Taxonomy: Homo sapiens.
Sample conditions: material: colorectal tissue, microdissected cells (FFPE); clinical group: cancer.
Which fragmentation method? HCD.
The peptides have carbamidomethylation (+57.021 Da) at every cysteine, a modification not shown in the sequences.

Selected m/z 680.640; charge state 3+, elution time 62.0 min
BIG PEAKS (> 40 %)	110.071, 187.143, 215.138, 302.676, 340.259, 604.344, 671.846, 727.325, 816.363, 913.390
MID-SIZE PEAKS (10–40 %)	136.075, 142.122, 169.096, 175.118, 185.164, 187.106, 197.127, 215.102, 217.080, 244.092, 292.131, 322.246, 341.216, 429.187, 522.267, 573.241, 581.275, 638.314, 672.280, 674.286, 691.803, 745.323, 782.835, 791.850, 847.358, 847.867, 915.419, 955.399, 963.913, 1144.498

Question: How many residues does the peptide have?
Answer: 19 residues.

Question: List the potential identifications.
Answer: ITDQEASENHVAATGSHLC
Estimated probability: 0.99
Not ruled out: none close

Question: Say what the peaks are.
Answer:
imm H	110.071
a2	187.143
b2-H2O	197.127
y3^2+	215.102
b2	215.138
int. TD	217.080
int. DQ	244.092
y2	292.131
y3	429.187
y5	573.241
y6	674.286
y13^2+	691.803
y14^2+	727.325
b7	745.323
y15-H2O^2+	782.835
y15^2+	791.850
y8	816.363
y16-NH3^2+	847.358
y16-NH3^2+ 13C	847.867
y17^2+	913.390
y9	915.419
y18-NH3^2+	955.399
y18^2+	963.913